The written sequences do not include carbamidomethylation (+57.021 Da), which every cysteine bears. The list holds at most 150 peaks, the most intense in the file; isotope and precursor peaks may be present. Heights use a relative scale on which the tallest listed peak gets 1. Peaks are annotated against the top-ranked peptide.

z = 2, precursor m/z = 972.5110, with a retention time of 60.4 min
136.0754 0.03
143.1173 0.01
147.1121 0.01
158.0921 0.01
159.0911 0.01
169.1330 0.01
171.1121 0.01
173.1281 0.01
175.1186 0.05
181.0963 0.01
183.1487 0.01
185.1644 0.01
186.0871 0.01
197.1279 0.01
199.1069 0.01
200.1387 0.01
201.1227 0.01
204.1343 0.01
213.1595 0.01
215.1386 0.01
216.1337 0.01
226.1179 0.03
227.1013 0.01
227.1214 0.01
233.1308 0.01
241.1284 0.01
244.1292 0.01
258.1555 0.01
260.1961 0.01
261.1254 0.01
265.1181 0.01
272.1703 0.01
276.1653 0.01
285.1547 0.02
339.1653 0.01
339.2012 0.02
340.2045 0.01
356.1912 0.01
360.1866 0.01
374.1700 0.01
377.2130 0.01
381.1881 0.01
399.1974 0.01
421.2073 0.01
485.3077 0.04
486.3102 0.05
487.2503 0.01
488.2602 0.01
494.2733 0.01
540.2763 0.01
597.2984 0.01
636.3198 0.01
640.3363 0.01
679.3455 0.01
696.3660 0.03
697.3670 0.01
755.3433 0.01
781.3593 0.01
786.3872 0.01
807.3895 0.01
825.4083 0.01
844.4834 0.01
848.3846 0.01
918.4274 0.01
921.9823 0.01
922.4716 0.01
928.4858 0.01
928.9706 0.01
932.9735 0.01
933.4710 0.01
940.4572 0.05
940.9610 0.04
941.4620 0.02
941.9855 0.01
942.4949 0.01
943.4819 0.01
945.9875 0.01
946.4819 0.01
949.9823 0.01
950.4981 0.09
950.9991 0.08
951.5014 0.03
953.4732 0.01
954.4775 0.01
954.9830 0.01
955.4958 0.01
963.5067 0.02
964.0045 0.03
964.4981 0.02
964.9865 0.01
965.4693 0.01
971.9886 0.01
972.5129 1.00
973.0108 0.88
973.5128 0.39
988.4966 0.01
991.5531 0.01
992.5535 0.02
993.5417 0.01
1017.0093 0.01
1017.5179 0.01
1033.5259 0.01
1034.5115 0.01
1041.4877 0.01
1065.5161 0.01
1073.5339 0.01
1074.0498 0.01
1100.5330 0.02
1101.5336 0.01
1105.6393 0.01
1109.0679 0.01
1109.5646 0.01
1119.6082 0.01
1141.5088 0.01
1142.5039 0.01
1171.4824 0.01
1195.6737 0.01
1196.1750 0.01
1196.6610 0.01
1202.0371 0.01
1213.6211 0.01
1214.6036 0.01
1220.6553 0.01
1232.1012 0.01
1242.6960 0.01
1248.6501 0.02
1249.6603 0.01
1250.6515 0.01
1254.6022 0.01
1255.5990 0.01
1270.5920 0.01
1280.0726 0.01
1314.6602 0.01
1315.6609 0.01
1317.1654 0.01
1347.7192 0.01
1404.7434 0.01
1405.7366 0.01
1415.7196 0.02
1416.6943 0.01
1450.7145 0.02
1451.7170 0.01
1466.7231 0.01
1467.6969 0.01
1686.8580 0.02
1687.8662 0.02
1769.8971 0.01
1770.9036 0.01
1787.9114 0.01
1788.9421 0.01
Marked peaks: 136.0754 (imm(Y)), 158.0921 (y1-NH3), 175.1186 (y1), 241.1284 (b2-NH3), 258.1555 (b2), 276.1653 (y2), 360.1866 (y3-NH3), 377.2130 (y3), 399.1974 (b4-NH3), 421.2073 (int. VGYT), 540.2763 (y4), 597.2984 (y5), 679.3455 (y6-NH3), 696.3660 (y6), 697.3670 (y6 13C), 807.3895 (y7-H2O), 825.4083 (y7), 844.4834 (b8), 921.9823 (y16^2+), 953.4732 (y8), 954.4775 (y8 13C), 963.5067 (p-H2O^2+), 964.0045 (p-NH3^2+), 964.4981 (p-NH3^2+ 13C), 972.5129 (p^2+), 973.0108 (p^2+ 13C), 973.5128 (p^2+ 13C2), 991.5531 (b9), 1100.5330 (y9), 1101.5336 (y9 13C), 1119.6082 (b10), 1213.6211 (y10), 1220.6553 (a11), 1248.6501 (b11), 1249.6603 (b11 13C), 1314.6602 (y11), 1315.6609 (y11 13C), 1347.7192 (b12), 1404.7434 (b13), 1405.7366 (b13 13C), 1415.7196 (y12), 1686.8580 (y15), 1687.8662 (y15 13C), 1769.8971 (b16), 1770.9036 (b16 13C)
Rank 1: TRGTITTIFQEVGYTTR
Confidence: 99%
Alternatives: n/a
Precursor error: -2.0 ppm | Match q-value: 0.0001

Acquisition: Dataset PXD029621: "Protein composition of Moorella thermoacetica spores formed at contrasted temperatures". Source species: Moorella thermoacetica ATCC 39073. Spores lysed by bead beating, proteins given a short SDS-PAGE migration and in-gel trypsin digestion; nanoLC C18 75-min gradient on a Q Exactive Plus, data-dependent HCD, label-free spectral counting. The protease used was trypsin. Peptides were fragmented with HCD and the spectra were recorded on Exactive Plus.